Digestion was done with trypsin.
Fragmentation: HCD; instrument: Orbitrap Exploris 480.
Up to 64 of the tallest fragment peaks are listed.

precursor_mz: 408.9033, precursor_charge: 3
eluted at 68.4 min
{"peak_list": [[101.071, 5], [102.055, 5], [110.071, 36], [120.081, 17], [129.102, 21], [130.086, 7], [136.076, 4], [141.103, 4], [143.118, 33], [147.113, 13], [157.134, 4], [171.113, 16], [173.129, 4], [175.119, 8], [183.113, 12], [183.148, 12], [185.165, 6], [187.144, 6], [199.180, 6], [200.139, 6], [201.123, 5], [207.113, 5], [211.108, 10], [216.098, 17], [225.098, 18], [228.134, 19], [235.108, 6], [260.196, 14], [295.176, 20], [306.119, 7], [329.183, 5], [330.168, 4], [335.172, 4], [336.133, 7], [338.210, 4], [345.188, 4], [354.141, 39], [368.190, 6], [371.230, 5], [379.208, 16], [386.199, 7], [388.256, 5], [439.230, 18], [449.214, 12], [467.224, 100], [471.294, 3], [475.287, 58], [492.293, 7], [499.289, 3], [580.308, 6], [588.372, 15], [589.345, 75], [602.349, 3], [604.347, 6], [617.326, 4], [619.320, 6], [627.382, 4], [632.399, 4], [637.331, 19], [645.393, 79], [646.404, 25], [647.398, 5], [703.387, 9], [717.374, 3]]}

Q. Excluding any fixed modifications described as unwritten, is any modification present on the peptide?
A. Negative.

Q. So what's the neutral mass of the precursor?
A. With 1.00728 as the proton mass, (m/z − 1.00728) × 3 = 1223.688 Da.

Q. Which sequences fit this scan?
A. HSELLGLSQIK (prob. 99%)

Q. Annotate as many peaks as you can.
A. 467.224 (b4), 645.393 (y6), 475.287 (y4), 354.141 (b3), 110.071 (imm. H), 143.118 (int. LG-CO), 129.102 (y1-H2O), 637.331 (b6), 225.098 (b2), 439.230 (a4), 216.098 (int. SQ), 171.113 (int. LG), 588.372 (y5), 260.196 (y2), 147.113 (y1), 449.214 (b4-H2O), 183.113 (int. LS-H2O), 492.293 (y9-NH3^2), 130.086 (y1-NH3), 336.133 (b3-H2O), 580.308 (b5), 619.320 (b6-H2O), 101.071 (imm. Q), 201.123 (int. LS), 329.183 (int. LSQ), 388.256 (y3), 102.055 (imm. E), 371.230 (y3-NH3), 330.168 (int. SEL), 627.382 (y6-H2O), 173.129 (int. LS-CO)

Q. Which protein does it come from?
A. Oxidoreductase (RL0824, Q1ML35, Rhizobium johnstonii), residues 21 to 31; the same sequence is also encoded elsewhere (other genes: 2).

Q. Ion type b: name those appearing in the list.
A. b2, b3, b4, b5 and b6.

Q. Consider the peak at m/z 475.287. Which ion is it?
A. At m/z 475.287 the ion is y4, which denotes the last 4 residues (SQIK), charge 1+.